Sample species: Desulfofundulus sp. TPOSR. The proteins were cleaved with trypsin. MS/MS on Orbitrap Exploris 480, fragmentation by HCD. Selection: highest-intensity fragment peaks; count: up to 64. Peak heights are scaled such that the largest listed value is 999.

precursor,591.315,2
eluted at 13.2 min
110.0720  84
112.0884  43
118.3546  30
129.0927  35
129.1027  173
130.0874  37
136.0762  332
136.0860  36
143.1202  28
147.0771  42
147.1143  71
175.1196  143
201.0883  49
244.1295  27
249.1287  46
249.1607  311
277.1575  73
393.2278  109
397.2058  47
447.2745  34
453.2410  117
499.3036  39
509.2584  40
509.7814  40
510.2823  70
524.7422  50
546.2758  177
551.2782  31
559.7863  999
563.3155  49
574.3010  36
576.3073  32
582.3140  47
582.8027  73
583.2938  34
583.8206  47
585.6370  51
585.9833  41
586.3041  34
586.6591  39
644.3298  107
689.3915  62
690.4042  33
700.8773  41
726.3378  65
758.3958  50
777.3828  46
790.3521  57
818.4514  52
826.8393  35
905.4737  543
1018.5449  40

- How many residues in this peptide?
  Its length is 10 residues.

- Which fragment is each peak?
  y1+ +K: 147.1143
y4+ +RGS: 447.2745
y5+ +E: 576.3073
y6+ +I: 689.3915
y7+ +E: 818.4514
y8+ +S: 905.4737
y8++: 453.2410
y9+ +L: 1018.5449
y9++: 509.7814
b2+ +YL: 277.1575
y1-H2O+: 129.1027
y1-NH3+: 130.0874
b9-H2O++: 509.2584
a2+: 249.1607
precursor-H2O++: 582.3140
precursor-NH3++: 582.8027
immonium R-NH3: 112.0884
immonium Y: 136.0762

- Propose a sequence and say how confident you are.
  YLSEIERGSK (secure)

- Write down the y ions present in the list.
  y1, y4, y5, y6, y7, y8 and y9.

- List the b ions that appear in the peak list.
  b2.

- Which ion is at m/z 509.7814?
  m/z 509.7814 is assigned as y9++, that is, the last 9 residues (LSEIERGSK), charge 2+.

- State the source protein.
  Helix-turn-helix domain-containing protein (GFC01_07655, A0A6N7IRN4, Desulfofundulus thermobenzoicus), residues 32 to 41; the same sequence is also encoded elsewhere (other genes: 1).